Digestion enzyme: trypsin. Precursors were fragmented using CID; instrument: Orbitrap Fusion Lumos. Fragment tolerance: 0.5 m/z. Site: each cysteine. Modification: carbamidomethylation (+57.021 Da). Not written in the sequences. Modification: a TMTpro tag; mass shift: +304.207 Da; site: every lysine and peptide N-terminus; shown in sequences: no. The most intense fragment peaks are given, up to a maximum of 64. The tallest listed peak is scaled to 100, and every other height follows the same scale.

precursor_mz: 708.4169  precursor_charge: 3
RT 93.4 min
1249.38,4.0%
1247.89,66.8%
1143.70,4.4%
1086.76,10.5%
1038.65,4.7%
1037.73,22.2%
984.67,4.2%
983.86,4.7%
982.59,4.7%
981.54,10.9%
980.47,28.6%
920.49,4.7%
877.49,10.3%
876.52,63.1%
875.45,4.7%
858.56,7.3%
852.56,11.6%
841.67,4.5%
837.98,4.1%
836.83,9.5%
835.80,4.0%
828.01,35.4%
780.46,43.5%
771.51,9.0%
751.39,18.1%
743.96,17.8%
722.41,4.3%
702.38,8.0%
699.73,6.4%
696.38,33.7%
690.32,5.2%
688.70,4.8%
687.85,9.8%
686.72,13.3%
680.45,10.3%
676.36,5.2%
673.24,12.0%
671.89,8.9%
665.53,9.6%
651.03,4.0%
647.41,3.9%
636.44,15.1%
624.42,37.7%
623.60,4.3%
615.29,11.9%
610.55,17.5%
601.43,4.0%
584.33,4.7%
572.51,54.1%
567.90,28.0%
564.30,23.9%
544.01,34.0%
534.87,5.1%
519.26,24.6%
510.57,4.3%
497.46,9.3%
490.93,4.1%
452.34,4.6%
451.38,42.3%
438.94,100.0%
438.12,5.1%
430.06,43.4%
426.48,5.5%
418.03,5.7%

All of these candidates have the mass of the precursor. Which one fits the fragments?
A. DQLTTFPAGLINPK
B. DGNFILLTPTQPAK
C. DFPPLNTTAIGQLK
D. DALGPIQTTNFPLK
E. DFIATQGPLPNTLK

The answer is E. b and y ions matched in the spectrum: 2 for A, 3 for B, 5 for C, 4 for D and 18 for E.

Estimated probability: 99%
Fragment assignments: [(438.94, "y5^2"), (451.38, "y1"), (452.34, "y1 M+1"), (519.26, "b7^2"), (544.01, "y7^2"), (564.30, "y2"), (567.90, "b8^2"), (572.51, "y8^2"), (615.29, "b9-18^2"), (624.42, "b9^2"), (636.44, "y9^2"), (647.41, "y3-18"), (665.53, "y3"), (673.24, "b10^2"), (680.45, "b3"), (722.41, "y11^2"), (751.39, "b4"), (771.51, "b12-18^2"), (780.46, "b12^2"), (828.01, "b13-18^2"), (836.83, "b13^2"), (852.56, "b5 or y13^2"), (858.56, "y5-18"), (876.52, "y5"), (877.49, "y5 M+1"), (980.47, "b6"), (981.54, "b6 M+1"), (1037.73, "b7"), (1038.65, "b7 M+1"), (1086.76, "y7"), (1143.70, "y8"), (1247.89, "b9")]